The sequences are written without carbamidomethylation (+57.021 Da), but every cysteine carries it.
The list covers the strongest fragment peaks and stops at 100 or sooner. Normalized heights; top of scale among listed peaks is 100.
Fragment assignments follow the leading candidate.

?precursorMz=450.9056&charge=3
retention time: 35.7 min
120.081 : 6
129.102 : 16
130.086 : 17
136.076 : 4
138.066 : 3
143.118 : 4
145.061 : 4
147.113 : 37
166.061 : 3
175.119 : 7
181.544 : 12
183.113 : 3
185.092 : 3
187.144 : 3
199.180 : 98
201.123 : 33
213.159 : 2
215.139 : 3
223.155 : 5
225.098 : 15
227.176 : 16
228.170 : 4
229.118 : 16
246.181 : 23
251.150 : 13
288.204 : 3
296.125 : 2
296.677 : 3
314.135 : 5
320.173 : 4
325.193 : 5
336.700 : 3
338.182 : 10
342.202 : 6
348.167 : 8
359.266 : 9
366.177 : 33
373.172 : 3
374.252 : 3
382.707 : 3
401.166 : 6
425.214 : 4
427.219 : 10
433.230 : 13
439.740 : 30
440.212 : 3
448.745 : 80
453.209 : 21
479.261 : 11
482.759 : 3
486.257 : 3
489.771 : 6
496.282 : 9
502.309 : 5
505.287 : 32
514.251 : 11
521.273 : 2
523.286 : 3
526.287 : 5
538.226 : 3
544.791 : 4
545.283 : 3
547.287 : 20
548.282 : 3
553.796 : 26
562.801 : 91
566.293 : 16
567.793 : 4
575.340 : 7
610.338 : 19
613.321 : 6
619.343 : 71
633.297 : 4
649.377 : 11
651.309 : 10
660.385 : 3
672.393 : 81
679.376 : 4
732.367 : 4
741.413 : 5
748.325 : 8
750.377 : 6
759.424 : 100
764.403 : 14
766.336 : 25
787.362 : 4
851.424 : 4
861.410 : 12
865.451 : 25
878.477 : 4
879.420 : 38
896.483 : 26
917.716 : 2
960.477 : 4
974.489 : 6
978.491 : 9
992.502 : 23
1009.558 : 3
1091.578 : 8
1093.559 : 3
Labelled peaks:
ion	m/z
y1	175.119
y3	374.252
y4	502.309
y5	649.377
y5^2+	325.193
y6	764.403
y6^2+	382.707
y7	865.451
y7^2+	433.230
y8^2+	489.771
y9	1093.559
y9^2+	547.287
b2	145.061
b4	373.172
b5	486.257
imm(F)	120.081
Proposed peptide: SGIDITDFQAKR
Conf.: 90%
Error: +0.8 ppm; Cleavages seen: 9 of 11; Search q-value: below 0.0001; Source protein: Nuclear pore complex protein Nup153 (NUP153, P49790); Stretches of unproven order: S1-G2, A10-K11

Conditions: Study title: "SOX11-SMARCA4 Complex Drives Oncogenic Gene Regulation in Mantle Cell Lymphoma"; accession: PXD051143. Sample: Homo sapiens. Digestion protease: trypsin. Fragmentation: HCD; instrument: Orbitrap Fusion Lumos.